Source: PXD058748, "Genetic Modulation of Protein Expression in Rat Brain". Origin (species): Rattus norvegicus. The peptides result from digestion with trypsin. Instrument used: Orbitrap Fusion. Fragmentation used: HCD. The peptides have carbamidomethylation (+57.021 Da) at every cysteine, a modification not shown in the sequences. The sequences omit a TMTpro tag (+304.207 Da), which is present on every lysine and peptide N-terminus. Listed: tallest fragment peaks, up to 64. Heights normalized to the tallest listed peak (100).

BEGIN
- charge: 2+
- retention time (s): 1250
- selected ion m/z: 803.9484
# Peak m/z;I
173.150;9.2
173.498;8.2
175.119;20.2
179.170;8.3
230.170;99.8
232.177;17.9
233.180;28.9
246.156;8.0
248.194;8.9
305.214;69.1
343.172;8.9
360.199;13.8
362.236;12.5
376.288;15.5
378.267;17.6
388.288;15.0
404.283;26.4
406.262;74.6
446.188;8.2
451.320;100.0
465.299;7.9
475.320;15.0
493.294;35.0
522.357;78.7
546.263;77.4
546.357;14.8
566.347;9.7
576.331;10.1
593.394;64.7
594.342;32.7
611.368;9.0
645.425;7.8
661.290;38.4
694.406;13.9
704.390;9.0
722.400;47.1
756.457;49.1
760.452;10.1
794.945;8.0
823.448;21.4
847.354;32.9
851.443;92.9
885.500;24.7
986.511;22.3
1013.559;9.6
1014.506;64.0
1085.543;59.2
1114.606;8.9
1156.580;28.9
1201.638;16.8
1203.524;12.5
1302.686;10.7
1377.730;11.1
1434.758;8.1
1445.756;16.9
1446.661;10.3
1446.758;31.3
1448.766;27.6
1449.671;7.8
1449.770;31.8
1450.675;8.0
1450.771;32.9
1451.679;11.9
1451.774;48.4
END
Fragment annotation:
- y1, 451.320
- b5, 851.443
- y2, 522.357
- b1, 406.262
- intact tag, 305.214
- y3, 593.394
- b6, 1014.506
- b7, 1085.543
- y4, 756.457
- b4, 722.400
- b2, 493.294
- b3, 594.342
- b8, 1156.580
- y5, 885.500
- a6, 986.511
- a5, 823.448
- a1, 378.267
- y8, 1201.638
- a4, 694.406
- b3-H2O, 576.331
- a3, 566.347
- y6, 1013.559
- b4-H2O, 704.390
- y7, 1114.606
- int. STQE, 446.188
- precursor-H2O(2+), 794.945
- a2, 465.299
Assignment: TSTQEYAAK
Conf.: confident
PTMs: only the fixed ones; Cleavages seen: 8 of 8; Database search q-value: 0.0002; Protein's organism: Rattus norvegicus